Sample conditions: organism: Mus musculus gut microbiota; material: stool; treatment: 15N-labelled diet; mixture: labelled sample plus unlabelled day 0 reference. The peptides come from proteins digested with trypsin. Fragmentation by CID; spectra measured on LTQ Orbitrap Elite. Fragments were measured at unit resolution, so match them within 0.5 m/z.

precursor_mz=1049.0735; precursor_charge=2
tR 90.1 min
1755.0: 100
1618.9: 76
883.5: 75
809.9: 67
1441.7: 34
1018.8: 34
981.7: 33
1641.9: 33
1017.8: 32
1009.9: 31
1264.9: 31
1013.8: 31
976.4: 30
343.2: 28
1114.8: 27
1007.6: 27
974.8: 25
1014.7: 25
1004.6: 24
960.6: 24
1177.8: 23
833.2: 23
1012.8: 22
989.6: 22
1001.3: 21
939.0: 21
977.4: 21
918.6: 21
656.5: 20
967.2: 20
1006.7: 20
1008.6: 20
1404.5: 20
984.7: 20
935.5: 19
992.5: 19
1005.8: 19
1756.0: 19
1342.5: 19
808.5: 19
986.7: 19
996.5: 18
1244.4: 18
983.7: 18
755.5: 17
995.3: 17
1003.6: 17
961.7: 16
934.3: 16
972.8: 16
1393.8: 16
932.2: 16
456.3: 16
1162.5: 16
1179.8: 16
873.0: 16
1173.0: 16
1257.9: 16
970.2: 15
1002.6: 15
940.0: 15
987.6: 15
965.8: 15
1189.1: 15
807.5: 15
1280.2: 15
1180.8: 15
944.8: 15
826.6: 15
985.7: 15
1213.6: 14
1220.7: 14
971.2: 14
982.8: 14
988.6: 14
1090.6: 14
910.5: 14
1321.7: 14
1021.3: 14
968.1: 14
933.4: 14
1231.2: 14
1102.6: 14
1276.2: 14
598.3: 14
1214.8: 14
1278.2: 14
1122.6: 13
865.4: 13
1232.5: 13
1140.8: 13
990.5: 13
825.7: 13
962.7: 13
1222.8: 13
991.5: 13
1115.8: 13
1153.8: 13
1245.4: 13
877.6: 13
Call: AFIFPQESSTAYVSLIPKV
Chance of being right: 0.90
Formula: C100H153N21O28
Calculated mass: 2096.1194 Da
Precursor error: +6.2 ppm
Intensity explained: 36%
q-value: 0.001
Neutral mass: 2096.132 Da
Termini: one end was not made by the enzyme
Interpreted peaks: 1755.0 [b(16)], 1618.9 [y(15)], 883.5 [y(16)^2], 809.9 [y(15)^2], 1441.7 [b(13)], 1641.9 [b(15)], 1264.9 [y(12)], 1013.8 [y(18)^2], 343.2 [y(3)], 1007.6 [b(9)], 1177.8 [y(11)], 989.6 [y(9)], 918.6 [y(8)], 656.5 [y(6)], 1008.6 [b(9) isotope], 1756.0 [b(16) isotope], 1342.5 [b(12)], 755.5 [y(7)], 1393.8 [y(13)], 456.3 [y(4)], 1162.5 [b(11)-NH3], 1179.8 [b(11)], 1180.8 [b(11) isotope], 1090.6 [y(10) or b(10)-H2O]